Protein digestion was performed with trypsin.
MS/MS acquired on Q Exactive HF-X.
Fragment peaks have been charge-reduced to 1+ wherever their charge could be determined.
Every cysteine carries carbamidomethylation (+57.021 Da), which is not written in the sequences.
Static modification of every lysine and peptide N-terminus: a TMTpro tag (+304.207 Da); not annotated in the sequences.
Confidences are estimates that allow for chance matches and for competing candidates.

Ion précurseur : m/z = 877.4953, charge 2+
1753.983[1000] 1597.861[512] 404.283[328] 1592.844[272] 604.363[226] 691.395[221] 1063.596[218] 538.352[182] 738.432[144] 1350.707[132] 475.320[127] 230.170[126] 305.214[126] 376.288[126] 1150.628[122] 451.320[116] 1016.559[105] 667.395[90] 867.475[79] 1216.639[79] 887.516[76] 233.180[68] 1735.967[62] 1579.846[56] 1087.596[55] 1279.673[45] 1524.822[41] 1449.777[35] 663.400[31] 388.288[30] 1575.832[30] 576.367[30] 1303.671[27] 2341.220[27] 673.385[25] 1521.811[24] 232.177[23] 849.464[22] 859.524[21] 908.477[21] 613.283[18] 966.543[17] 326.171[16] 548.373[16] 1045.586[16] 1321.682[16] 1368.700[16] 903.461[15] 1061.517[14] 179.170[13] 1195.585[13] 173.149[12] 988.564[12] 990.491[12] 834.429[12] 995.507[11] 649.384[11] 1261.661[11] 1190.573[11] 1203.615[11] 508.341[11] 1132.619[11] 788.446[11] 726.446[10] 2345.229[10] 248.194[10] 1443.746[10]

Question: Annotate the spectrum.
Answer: y1 +K at 451.320; y2 +S at 538.352; y3 +E at 667.395; y4 +A at 738.432; y5 +E at 867.475; y6 +V at 966.543; y7 +P at 1063.596; y8 +S at 1150.628; y9 +E at 1279.673; y10 +A at 1350.707; b1 +V at 404.283; b2 +A at 475.320; b3 +E at 604.363; b4 +S at 691.395; b5 +P at 788.446; b6 +V at 887.516; b7 +E at 1016.559; b8 +A at 1087.596; b9 +E at 1216.639; b10 +S at 1303.671; y3-18 at 649.384; y5-18 at 849.464; y7-18 at 1045.586; y8-18 at 1132.619; y9-18 at 1261.661; b4-18 at 673.385; a1 at 376.288; a3 at 576.367; a4 at 663.400; a6 at 859.524; a7 at 988.564; p at 1753.983; int PVE at 326.171; int PVEAES at 613.283; intact tag at 305.214

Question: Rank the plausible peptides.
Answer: {"VAESPVEAESK": 0.99}

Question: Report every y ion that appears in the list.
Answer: y1, y2, y3, y4, y5, y6, y7, y8, y9 and y10.

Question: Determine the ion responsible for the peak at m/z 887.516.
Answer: m/z 887.516 is b6: the first 6 residues (VAESPV), charge 1+.